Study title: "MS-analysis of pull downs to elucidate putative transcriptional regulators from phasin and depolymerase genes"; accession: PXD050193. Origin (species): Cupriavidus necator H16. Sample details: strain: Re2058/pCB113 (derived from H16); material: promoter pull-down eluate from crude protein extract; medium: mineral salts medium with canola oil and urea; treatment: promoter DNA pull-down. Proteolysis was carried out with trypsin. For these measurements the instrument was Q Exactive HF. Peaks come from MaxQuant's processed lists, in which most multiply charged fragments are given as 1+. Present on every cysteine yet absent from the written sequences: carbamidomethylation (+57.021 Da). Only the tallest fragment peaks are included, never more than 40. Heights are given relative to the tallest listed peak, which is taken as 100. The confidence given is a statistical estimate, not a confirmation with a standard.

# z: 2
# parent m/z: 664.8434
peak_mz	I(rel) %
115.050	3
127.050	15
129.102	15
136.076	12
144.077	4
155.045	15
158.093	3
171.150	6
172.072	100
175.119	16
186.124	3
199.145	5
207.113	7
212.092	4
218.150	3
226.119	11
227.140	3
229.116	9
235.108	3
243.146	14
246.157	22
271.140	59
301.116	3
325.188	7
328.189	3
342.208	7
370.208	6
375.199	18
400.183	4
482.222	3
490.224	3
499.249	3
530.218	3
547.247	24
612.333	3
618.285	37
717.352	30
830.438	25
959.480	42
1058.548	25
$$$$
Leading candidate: GNVVELVAGDEAR
How sure: 99%
Could also be: none
Mods: none
Error: -0.7 ppm
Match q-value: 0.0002
Measured neutral mass: 1327.672 Da
Residues whose order the peaks leave open: G1-N2
Peaks accounted for:
175.12,y1
246.16,y2
375.20,y3
490.22,y4
547.25,y5
618.29,y6
717.35,y7
830.44,y8
959.48,y9
1058.55,y10
172.07,b2
271.14,b3
370.21,b4
499.25,b5
612.33,b6
158.09,y1-NH3
530.22,y5-NH3
155.05,b2-NH3
482.22,b5-NH3
144.08,a2
243.15,a3
171.15,internal VV-CO
199.15,internal VV
229.12,internal VE
328.19,internal VVE